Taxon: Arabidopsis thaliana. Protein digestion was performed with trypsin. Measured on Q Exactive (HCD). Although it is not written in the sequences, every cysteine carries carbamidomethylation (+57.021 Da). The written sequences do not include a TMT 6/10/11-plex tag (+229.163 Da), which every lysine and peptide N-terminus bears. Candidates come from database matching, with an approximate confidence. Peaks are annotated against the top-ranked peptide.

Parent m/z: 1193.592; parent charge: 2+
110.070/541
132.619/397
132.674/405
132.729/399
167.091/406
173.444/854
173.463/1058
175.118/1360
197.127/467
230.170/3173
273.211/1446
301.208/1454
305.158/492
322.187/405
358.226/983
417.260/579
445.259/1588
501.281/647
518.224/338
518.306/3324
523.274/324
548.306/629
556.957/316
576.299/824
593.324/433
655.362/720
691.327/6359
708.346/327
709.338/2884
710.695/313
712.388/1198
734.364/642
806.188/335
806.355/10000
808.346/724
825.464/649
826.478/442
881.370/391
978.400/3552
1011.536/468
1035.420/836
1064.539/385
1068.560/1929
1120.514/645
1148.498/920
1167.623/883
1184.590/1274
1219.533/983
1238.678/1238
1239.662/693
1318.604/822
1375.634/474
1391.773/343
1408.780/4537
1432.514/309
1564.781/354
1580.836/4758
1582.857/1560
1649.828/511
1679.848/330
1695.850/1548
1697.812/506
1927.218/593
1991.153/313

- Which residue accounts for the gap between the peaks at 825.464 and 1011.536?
  A difference of 186.072 is observed; it matches tryptophan (W), residue mass 186.079.

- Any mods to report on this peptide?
  The answer is yes: deamidation on N6.

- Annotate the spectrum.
  175.118 = y1 +R, 322.187 = y2 +F, 518.306 = y4 +PV, 655.362 = y5 +H, 712.388 = y6 +G, 825.464 = y7 +L, 1011.536 = y8 +W, 1068.560 = y9 +G, 1167.623 = y10 +V, 1238.678 = y11 +A, 1408.780 = y13 +GI, 1580.836 = y15 +GD, 1695.850 = y16 +N[Deamidated], 301.208 = b1 +A, 358.226 = b2 +G, 445.259 = b3 +S, 576.299 = b4 +M, 691.327 = b5 +D, 806.355 = b6 +N[Deamidated], 978.400 = b8 +GD, 1035.420 = b9 +G, 1148.498 = b10 +I, 1219.533 = b11 +A, 1318.604 = b12 +V, 1375.634 = b13 +G, 305.158 = y2-NH3, 501.281 = y4-NH3, 1391.773 = y13-NH3, 273.211 = a1, 417.260 = a3, 548.306 = a4, 1120.514 = a10, 1184.590 = precursor-H2O^2, 197.127 = int PV, 110.070 = imm H, 230.170 = whole tag

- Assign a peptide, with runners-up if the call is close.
  AGSMDN[Deamidated]GDGIAVGWLGHPVFR
Reliability: very high, 99%